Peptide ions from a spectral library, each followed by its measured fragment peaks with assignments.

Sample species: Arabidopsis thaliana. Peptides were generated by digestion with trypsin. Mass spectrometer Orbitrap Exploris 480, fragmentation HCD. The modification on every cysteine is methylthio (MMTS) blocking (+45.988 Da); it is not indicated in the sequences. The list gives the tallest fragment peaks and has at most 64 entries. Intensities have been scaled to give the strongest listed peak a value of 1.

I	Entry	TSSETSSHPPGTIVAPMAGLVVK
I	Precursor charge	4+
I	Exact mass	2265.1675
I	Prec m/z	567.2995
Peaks
"1282.5944","0.25" = b13; "1264.5966","0.05"; "1169.5094","0.36" = b12; "1151.4989","0.19" = b12-H2O; "1094.5143","0.11";
"1076.5067","0.05"; "1068.4590","0.05" = b11; "981.4291","0.13"; "963.4196","0.10"; "885.5248","0.19" = y9;
"878.4408","0.07"; "817.3345","0.09" = b8; "814.4876","0.95" = y8; "765.3572","0.07"; "717.4346","0.41" = y7;
"668.3837","0.09"; "664.3063","0.04"; "641.8008","0.11" = b13^2; "632.7957","0.16" = b13-H2O^2; "627.8047","0.07";
"623.7897","0.08"; "618.7975","0.07"; "586.3936","0.53" = y6; "585.2584","0.30" = b12^2; "576.2527","0.28" = b12-H2O^2;
"571.2605","0.04"; "569.3137","0.23" = PMAGLV internal; "565.3342","0.04" = PPGTIV internal; "541.3220","0.05"; "538.7553","0.05";
"534.7330","0.05" = b11^2; "515.3561","0.18" = y5; "482.2126","0.09"; "473.2084","0.04"; "472.2614","0.05";
"470.2441","0.17" = PMAGL internal; "466.2665","0.06" = PPGTI internal; "443.2663","0.07" = y9^2; "442.2488","0.07"; "407.7474","1.00" = y8^2;
"405.1626","0.06" = b4; "387.1516","0.06" = b4-H2O; "357.1602","0.06" = PMAG internal; "353.1831","0.04" = PPGT internal; "345.2505","0.08" = y3;
"341.2195","0.09" = AGLV internal; "300.1383","0.08" = APM internal; "270.1823","0.05" = GLV internal; "258.1096","0.08" = b3-H2O; "246.1819","0.13" = y2;
"242.1506","0.05" = AGL internal; "229.1012","0.13" = PM internal; "227.3000","0.06"; "217.0825","0.07" = SE internal; "201.1062","0.21" = PM-CO internal;
"189.0875","0.32" = b2; "171.0770","0.06" = b2-H2O; "161.0925","0.29" = a2; "153.1026","0.13"; "147.1132","0.14" = y1;
"143.0818","0.06"; "141.1026","0.04"; "130.0866","0.06" = y1-NH3; "129.1026","0.08" = y1-H2O
END
ID confidence: very high, 99%

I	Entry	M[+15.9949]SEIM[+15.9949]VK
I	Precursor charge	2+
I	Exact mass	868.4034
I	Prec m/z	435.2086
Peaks
"732.3617","0.54"; "722.3772","0.50" = y6; "714.3519","0.08"; "704.3686","0.08" = y6-H2O; "668.3632","0.35";
"658.3793","0.35" = y6-CH4SO; "645.3275","0.09"; "635.3453","0.50" = y5; "617.3351","0.17" = y5-H2O; "616.3802","0.25";
"606.2866","0.15"; "571.3477","0.27" = y5-CH4SO; "553.3349","0.11"; "516.2872","0.06"; "506.3021","1.00" = y4;
"503.2965","0.15"; "487.1863","0.12"; "478.2269","0.07"; "477.2039","0.11" = b4; "442.3035","0.34" = y4-CH4SO;
"426.6983","0.07" = prec-NH3^2; "403.2099","0.24" = prec-CH4SO^2; "394.7003","0.08"; "394.2068","0.08"; "393.2178","0.84" = y3;
"390.1699","0.09" = EIM[+15.9949] internal; "377.2232","0.07"; "372.1605","0.14" = EIM[+15.9949]-H2O internal; "371.2125","0.09"; "368.1472","0.07";
"364.1182","0.11" = b3; "363.2003","0.07"; "357.6795","0.14"; "352.6869","0.31" = y6-H2O^2; "348.6824","0.10";
"340.1512","0.18"; "329.2189","0.19" = y3-CH4SO; "329.1682","0.20"; "322.1406","0.06"; "320.6878","0.11";
"312.1566","0.06"; "261.1282","0.12" = IM[+15.9949] internal; "254.0786","0.06"; "253.0946","0.29"; "246.1820","0.40" = y2;
"236.0670","0.09"; "235.0944","0.19"; "235.0757","0.27" = b2; "227.2912","0.13"; "227.0664","0.10";
"225.0989","0.07"; "219.1172","0.08"; "207.0805","0.30" = a2; "199.0718","0.33"; "187.0907","0.06";
"175.1195","0.10"; "171.0771","0.46" = b2-CH4SO; "166.0539","0.06"; "153.0664","0.06"; "147.1133","0.50" = y1;
"143.0821","0.23"; "130.0867","0.25" = y1-NH3; "129.1026","0.36" = y1-H2O; "125.0714","0.06"
END
ID confidence: very high, 99%

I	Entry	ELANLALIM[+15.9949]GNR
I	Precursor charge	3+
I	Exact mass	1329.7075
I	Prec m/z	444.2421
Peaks
"790.4227","0.05" = y7; "785.5172","0.14"; "726.4277","0.08" = y7-CH4SO; "719.3895","0.14" = y6; "714.4771","0.63";
"712.4346","0.09"; "655.3899","0.18" = y6-CH4SO; "620.3066","0.19"; "615.3884","0.07"; "612.3373","0.06" = b6;
"606.3048","0.22" = y5; "601.3937","0.39"; "598.3593","0.06"; "595.3101","0.07" = b6-NH3; "542.3055","0.27" = y5-CH4SO;
"541.2985","0.08" = b5; "523.2889","0.17" = b5-H2O; "502.3254","0.24"; "493.2193","0.37" = y4; "491.2619","0.35";
"487.3238","0.11"; "455.2875","0.17"; "429.2219","0.36" = y4-CH4SO; "428.2150","0.09" = b4; "413.2405","0.05";
"410.2040","0.08" = b4-H2O; "402.1993","0.06"; "376.2354","0.14"; "373.2825","0.15"; "356.7221","0.14";
"346.1837","0.19" = y3; "342.2030","0.22"; "340.1632","0.07"; "303.6557","0.11" = y5^2; "299.1721","0.11";
"286.1770","0.06" = a3; "277.1666","0.16"; "260.1976","0.15"; "243.1348","0.10" = b2; "242.1868","0.06";
"229.1190","0.08"; "228.1353","0.10"; "227.2917","0.27"; "226.1193","0.06"; "215.1395","0.19" = a2;
"215.1145","0.09"; "200.1395","0.09"; "197.1294","0.11"; "187.1083","0.07"; "186.0880","0.15";
"185.1654","0.15"; "185.1293","0.09"; "175.1196","0.13" = y1; "173.0925","0.58"; "164.0822","0.19";
"157.1341","0.13"; "147.1132","0.27"; "145.0975","1.00"; "143.1183","0.16"; "136.0870","0.07";
"136.0761","0.11"; "130.0867","0.11"; "129.1028","0.21"; "120.0810","0.18"
END
ID confidence: very high, 99%